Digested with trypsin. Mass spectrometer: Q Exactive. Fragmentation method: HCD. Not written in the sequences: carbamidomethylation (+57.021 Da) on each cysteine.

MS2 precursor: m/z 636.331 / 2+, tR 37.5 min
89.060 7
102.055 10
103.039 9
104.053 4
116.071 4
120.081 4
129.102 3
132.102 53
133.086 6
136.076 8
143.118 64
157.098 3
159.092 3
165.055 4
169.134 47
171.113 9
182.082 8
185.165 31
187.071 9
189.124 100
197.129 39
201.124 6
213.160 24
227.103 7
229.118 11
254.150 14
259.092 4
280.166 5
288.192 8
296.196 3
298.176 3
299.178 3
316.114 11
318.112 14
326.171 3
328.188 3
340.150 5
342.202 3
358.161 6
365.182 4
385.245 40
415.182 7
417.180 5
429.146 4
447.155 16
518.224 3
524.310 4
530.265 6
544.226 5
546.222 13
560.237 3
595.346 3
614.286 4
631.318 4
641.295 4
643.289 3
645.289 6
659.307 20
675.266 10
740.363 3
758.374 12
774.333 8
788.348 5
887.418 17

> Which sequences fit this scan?
VIMGEEVEPVGL, near certain

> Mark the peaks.
* 132.102 = y1
* 189.124 = y2
* 288.192 = y3
* 385.245 = y4
* 213.160 = b2
* 530.265 = b5
* 659.307 = b6
* 758.374 = b7
* 887.418 = b8
* 171.113 = y2-H2O
* 595.346 = y6-H2O
* 641.295 = b6-H2O
* 740.363 = b7-H2O
* 185.165 = a2
* 129.102 = internal VG-CO
* 157.098 = internal VG
* 169.134 = internal PV-CO
* 187.071 = internal GE
* 197.129 = internal PV
* 201.124 = internal EV-CO
* 227.103 = internal EP
* 229.118 = internal EV
* 254.150 = internal PVG
* 259.092 = internal EE
* 316.114 = internal GEE
* 318.112 = internal MGE
* 326.171 = internal VEP
* 340.150 = internal EEV-H2O
* 358.161 = internal EEV
* 415.182 = internal GEEV
* 447.155 = internal MGEE
* 102.055 = E immonium
* 104.053 = M immonium